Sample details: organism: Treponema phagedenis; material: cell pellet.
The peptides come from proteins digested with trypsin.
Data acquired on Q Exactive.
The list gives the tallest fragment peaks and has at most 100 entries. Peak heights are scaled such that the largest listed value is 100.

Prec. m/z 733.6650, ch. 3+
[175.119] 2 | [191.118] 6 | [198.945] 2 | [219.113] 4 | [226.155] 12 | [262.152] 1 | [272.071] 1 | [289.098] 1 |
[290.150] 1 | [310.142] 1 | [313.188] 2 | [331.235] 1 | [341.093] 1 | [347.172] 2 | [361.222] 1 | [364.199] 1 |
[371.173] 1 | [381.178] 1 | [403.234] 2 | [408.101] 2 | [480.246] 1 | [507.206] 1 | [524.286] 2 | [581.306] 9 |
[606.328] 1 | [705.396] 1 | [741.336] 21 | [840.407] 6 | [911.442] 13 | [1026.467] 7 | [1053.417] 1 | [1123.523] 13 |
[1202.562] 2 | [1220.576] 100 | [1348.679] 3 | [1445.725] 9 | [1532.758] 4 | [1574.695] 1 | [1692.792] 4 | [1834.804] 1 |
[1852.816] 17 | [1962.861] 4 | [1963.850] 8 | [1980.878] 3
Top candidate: FAQC[Carbamidomethyl]C[Carbamidomethyl]SPKPPDAVC[Carbamidomethyl]GYVSR 0.99
Elemental formula: C93H143N27O29S3 | Calculated mass: 2197.9707 Da | Mass error: +1.1 ppm | Bonds covered: 17 of 18 | Neutral mass: 2197.973 Da | Residues whose order the peaks leave open: F1-A2
Annotated peaks:
mz,ion
175.119,y1
191.118,a2
219.113,b2
226.155,PK internal
262.152,y2
289.098,QC[Carbamidomethyl] internal
310.142,PPD internal
313.188,SPK internal
347.172,b3
361.222,y3
371.173,y6(2+)
381.178,PPDA internal
408.101,C[Carbamidomethyl]C[Carbamidomethyl]S internal
480.246,PPDAV internal
507.206,b4
524.286,y4
581.306,y5
606.328,PKPPDA internal
741.336,y6
840.407,y7
911.442,y8
1026.467,y9
1123.523,y10
1202.562,y11-H2O
1220.576,y11
1348.679,y12
1445.725,y13
1532.758,y14
1692.792,y15
1834.804,y16-H2O
1852.816,y16
1962.861,y17-H2O
1963.850,y17-NH3
1980.878,y17